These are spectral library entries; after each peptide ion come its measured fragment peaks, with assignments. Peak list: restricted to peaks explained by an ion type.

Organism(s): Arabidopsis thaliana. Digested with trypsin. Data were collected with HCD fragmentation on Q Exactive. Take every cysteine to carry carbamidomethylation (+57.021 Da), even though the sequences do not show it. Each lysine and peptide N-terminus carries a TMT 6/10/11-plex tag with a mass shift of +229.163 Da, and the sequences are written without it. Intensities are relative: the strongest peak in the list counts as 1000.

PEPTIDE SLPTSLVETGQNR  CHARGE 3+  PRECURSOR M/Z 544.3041
158.092|55 "y_1-NH3",175.118|241 "y_1",201.123|67 "int SL",229.116|80 "int VE"
230.170|240 "intact tag",272.134|64 "y_2-NH3",289.162|50 "y_2",317.201|102 "b_1"
402.289|75 "a_2",430.286|585 "b_2",457.215|66 "y_4-NH3",474.240|382 "y_4"
575.289|670 "y_5",628.385|178 "b_4",686.317|211 "y_6-H2O",687.306|111 "y_6-NH3"
697.407|629 "b_5-H2O",704.331|1000 "y_6",715.419|850 "b_5",785.394|76 "y_7-H2O"
800.505|115 "a_6",803.401|528 "y_7",828.504|501 "b_6",916.484|65 "y_8"
Assignment confidence: 0.99

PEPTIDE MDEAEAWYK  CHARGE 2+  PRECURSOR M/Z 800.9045
136.075|105 "imm. Y",230.170|1000 "intact tag",333.215|114 "a_1",361.208|145 "b_1"
376.275|648 "y_1",476.236|400 "b_2",539.337|272 "y_2",605.272|313 "b_3"
676.313|96 "b_4",725.416|193 "y_3",777.364|138 "a_5",796.440|173 "y_4"
805.355|458 "b_5",876.392|482 "b_6",925.506|112 "y_5",996.524|176 "y_6"
1062.470|276 "b_7",1125.570|186 "y_7"
Assignment confidence: 0.99

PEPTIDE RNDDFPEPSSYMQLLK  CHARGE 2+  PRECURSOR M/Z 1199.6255
230.170|890 "intact tag",376.275|1000 "y_1",386.267|72 "b_1",489.357|178 "y_2"
602.447|115 "y_3",615.340|262 "b_3",713.347|141 "b_4-NH3",730.368|816 "b_4"
730.507|67 "y_4",861.545|67 "y_5",877.440|139 "b_5",898.911|161 "b_13^2"
1103.530|167 "b_7",1190.642|192 "precursor-H2O^2",1191.137|512 "precursor-NH3^2",1295.716|192 "y_9"
1521.826|54 "y_11",1668.858|50 "y_12"
Assignment confidence: 0.99

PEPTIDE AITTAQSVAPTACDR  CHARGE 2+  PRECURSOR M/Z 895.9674
175.119|638 "y_1",230.170|656 "intact tag",270.145|51 "int APT",273.212|322 "a_1"
290.146|91 "y_2",301.207|1000 "b_1",386.296|266 "a_2",414.291|620 "b_2"
433.150|114 "y_3-NH3",450.173|76 "y_3",504.188|61 "y_4-NH3",515.339|416 "b_3"
521.214|82 "y_4",545.202|102 "int PTACD",598.375|85 "b_4-H2O",616.386|351 "b_4"
669.413|77 "b_5-H2O",687.424|354 "b_5",702.288|274 "y_6-NH3",719.313|468 "y_6"
773.323|117 "y_7-NH3",787.485|71 "a_6",790.351|408 "y_7",815.481|387 "b_6"
884.502|148 "b_7-H2O",886.960|296 "precursor-H2O^2",887.460|379 "precursor-NH3^2",889.416|175 "y_8"
902.515|444 "b_7",976.452|426 "y_9",983.576|215 "b_8-H2O",1001.585|267 "b_8"
1072.619|544 "b_9",1087.482|95 "y_10-NH3",1104.506|331 "y_10",1175.545|380 "y_11"
1276.593|390 "y_12",1377.641|632 "y_13",1490.728|233 "y_14"
Assignment confidence: 0.99

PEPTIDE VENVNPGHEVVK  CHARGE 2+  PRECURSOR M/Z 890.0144
110.071|49 "imm. H",230.170|590 "intact tag",292.140|31 "int PGH",301.243|178 "a_1"
329.238|275 "b_1",376.275|549 "y_1",421.182|78 "int PGHE",430.286|67 "a_2"
458.280|301 "b_2",475.345|335 "y_2",497.797|70 "y_7^2",520.249|88 "int PGHEV"
538.788|57 "b_8^2",544.328|78 "a_3",572.323|531 "b_3",574.412|318 "y_3"
603.308|179 "b_9^2",619.320|71 "int PGHEVV",643.396|252 "a_4",652.844|92 "b_10^2"
671.392|496 "b_4",703.457|275 "y_4",725.895|43 "y_11^2",757.439|132 "a_5"
768.411|62 "b_5-NH3",785.435|1000 "b_5",840.512|237 "y_5",881.009|160 "precursor-H2O^2"
881.501|544 "precursor-NH3^2",897.533|160 "y_6",922.473|40 "b_7-NH3",939.510|179 "b_7"
994.587|996 "y_7",1076.563|141 "b_8",1091.609|58 "y_8-NH3",1108.628|321 "y_8"
1177.609|31 "a_9",1205.609|186 "b_9",1207.690|86 "y_9",1304.682|138 "b_10"
1321.740|94 "y_10",1403.744|104 "b_11",1450.787|81 "y_11"
Assignment confidence: 0.99

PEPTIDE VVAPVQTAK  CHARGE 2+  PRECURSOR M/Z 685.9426
169.134|26 "int PV-CO",197.128|22 "int PV",230.170|637 "intact tag",301.243|314 "a_1"
325.186|65 "int PVQ",329.238|657 "b_1",376.275|256 "y_1",400.311|95 "a_2"
426.234|23 "int PVQT",428.306|628 "b_2",436.773|23 "y_6^2",447.313|151 "y_2"
471.349|90 "a_3",499.344|685 "b_3",548.360|229 "y_3",596.399|33 "b_4"
658.404|37 "y_4-H2O",659.393|50 "y_4-NH3",667.474|38 "a_5",676.420|242 "y_4"
676.938|31 "precursor-H2O^2",695.465|116 "b_5",775.487|74 "y_5",823.524|82 "b_6"
854.531|29 "y_6-H2O",855.518|35 "y_6-NH3",872.540|1000 "y_6",924.573|68 "b_7"
943.577|437 "y_7",995.610|52 "b_8",1042.645|366 "y_8"
Assignment confidence: 0.99